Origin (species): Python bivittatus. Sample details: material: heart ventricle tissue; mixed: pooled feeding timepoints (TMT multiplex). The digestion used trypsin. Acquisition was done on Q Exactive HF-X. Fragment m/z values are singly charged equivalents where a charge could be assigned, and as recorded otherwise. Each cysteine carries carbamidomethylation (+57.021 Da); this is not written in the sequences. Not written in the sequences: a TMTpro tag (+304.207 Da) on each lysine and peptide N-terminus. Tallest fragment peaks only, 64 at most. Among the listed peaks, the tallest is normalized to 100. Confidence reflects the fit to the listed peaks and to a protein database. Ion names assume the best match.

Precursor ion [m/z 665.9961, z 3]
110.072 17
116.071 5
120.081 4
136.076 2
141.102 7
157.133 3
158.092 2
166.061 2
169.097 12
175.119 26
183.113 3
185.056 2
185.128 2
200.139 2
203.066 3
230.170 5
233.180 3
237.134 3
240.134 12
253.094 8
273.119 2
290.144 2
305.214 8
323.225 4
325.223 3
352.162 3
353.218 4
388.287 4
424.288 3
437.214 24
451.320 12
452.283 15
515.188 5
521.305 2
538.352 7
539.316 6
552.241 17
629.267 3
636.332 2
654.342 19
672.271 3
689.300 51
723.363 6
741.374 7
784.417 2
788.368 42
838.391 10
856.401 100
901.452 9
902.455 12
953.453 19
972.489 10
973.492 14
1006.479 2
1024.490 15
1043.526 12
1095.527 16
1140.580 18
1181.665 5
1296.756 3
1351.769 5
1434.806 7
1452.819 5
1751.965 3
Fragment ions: y(1) 175.119; y(2) 290.144; y(3) 437.214; y(4) 552.241; y(5) 689.300; y(6) 788.368; y(7) 901.452; y(8) 972.489; y(9) 1043.526; y(10) 1140.580; b(1) 452.283; b(2) 539.316; b(3) 654.342; b(4) 741.374; b(5) 856.401; b(6) 953.453; b(7) 1024.490; b(8) 1095.527; y(1)-NH3 158.092; y(2)-NH3 273.119; y(5)-NH3 672.271; b(2)-H2O 521.305; b(3)-H2O 636.332; b(4)-H2O 723.363; b(5)-H2O 838.391; b(7)-H2O 1006.479; a(1) 424.288; int PA-CO 141.102; int AI-CO 157.133; int PA 169.097; int SD-H2O 185.056; int AI 185.128; int SD 203.066; int VH 237.134; int PAA 240.134; int HD 253.094; int VHD 352.162; int PAAI 353.218; int HDFD 515.188; imm H 110.072; imm F 120.081; whole tag 305.214
Top candidate: FSDSDPAAIVHDFDR
Assignment confidence: 99%
Modified residues: only the fixed ones; Chemical formula: C82[13C]7H131N21[15N]2O29; Error: +0.3 ppm; Share of listed intensity explained: 83%; From protein: Integral membrane protein 2 (ITM2A, A0A9F2N510); Protein positions: 121-135